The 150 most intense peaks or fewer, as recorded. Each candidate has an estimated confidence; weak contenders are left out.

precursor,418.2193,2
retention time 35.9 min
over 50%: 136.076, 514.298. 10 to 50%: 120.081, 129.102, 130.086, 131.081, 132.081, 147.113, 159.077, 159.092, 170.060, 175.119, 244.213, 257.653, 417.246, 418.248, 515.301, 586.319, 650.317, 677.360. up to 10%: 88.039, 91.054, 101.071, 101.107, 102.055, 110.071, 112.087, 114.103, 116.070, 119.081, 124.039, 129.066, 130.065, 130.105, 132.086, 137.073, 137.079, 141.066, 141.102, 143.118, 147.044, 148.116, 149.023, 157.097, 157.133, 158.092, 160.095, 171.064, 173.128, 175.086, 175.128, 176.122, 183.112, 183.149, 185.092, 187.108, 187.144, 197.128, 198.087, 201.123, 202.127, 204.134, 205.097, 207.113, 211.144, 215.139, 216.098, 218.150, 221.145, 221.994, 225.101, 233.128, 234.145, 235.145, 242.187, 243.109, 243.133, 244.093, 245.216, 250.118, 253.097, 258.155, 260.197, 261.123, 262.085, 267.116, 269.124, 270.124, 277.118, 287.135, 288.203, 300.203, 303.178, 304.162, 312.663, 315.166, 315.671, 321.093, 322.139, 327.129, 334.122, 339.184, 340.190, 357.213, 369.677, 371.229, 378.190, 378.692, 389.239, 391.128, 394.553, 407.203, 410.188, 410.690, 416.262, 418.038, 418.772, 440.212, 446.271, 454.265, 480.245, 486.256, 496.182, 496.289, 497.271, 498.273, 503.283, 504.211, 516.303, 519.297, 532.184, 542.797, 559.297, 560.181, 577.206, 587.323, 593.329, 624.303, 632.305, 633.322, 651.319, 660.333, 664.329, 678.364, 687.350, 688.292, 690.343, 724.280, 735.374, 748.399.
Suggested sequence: SAYPLER [95%]
Elemental formula: C37H58N10O12
Explained intensity: 48%
Bond coverage: 5 of 6
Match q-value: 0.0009
Annotation: 136.076 Imm-Y, 514.298 y4, 257.653 y4(2+), 131.081 a2, 677.360 y5, 515.301 y4 13C, 175.119 y1, 159.077 b2, 678.364 y5 13C, 137.079 Imm-Y 13C, 258.155 y4(2+) 13C, 497.271 y4-NH3, 102.055 Imm-E, 304.162 y2, 183.149 internal PL-CO, 339.184 y5(2+), 158.092 y1-NH3, 261.123 internal YP, 211.144 internal PL, 748.399 y6, 287.135 y2-NH3, 340.190 internal PLE, 660.333 y5-NH3, 112.087 Imm-R-NH3, 215.139 internal LE-CO, 516.303 y4 13C2, 233.128 internal YP-CO, 243.133 internal LE, 322.139 b3, 141.066 b2-H2O, 496.289 y4-H2O, 132.086 a2 13C, 176.122 y1 13C, 498.273 y4-NH3 13C

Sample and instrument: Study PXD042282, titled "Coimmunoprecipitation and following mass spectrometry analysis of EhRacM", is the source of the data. Origin (species): Entamoeba histolytica HM-1:IMSS. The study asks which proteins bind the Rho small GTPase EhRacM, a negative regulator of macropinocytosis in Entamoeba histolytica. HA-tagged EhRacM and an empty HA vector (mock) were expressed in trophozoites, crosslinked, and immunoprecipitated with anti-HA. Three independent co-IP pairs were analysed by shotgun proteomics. Conditions of this sample: strain: HM-1:IMSS; material: trophozoites; genotype: empty vector (pEhEx-HA mock); treatment: DSP crosslinking; medium: BIS medium; extract: anti-HA co-immunoprecipitation eluate. The protease here was trypsin. For these measurements the instrument was Orbitrap Fusion Lumos.